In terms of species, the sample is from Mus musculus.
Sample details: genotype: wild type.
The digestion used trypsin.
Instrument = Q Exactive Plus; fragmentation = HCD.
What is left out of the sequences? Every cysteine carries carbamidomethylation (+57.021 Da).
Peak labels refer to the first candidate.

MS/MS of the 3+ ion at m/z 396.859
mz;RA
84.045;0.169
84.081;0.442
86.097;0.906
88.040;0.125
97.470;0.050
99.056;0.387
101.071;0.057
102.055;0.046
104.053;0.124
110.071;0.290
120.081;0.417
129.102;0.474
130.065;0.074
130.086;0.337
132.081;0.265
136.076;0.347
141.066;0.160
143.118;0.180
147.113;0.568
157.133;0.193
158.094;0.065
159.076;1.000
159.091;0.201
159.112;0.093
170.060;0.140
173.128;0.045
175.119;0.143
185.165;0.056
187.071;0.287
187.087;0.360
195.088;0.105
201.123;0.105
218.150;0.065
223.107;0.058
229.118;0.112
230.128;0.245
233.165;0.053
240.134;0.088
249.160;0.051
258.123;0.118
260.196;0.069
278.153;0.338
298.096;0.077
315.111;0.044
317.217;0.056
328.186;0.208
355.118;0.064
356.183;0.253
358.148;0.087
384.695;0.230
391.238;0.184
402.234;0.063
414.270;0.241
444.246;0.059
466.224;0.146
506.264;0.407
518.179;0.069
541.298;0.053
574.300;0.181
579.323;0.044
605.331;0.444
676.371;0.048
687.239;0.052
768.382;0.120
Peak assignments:
147.113: y1+ +K
260.196: y2+ +L
317.217: y3+ +G
159.112: y3++
414.270: y4+ +P
574.300: y5+ +C
356.183: y6++ +H
768.382: y7+ +G
384.695: y7++
466.224: y8++ +Y
258.123: b2+ +AW
129.102: y1-H2O+
130.086: y1-NH3+
230.128: a2+
315.111: internal CPG
355.118: internal GHC
358.148: internal YGH
518.179: internal YGHC
84.081: Imm-K-NH3
86.097: Imm-L/I
110.071: Imm-H
136.076: Imm-Y
159.091: Imm-W
Likeliest peptide: AWYGHCPGLK
Conf.: 99%
Intensity explained: 45% | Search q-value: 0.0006 | Peptide ends: one end was not made by the enzyme | Stretches of unproven order: A1-W2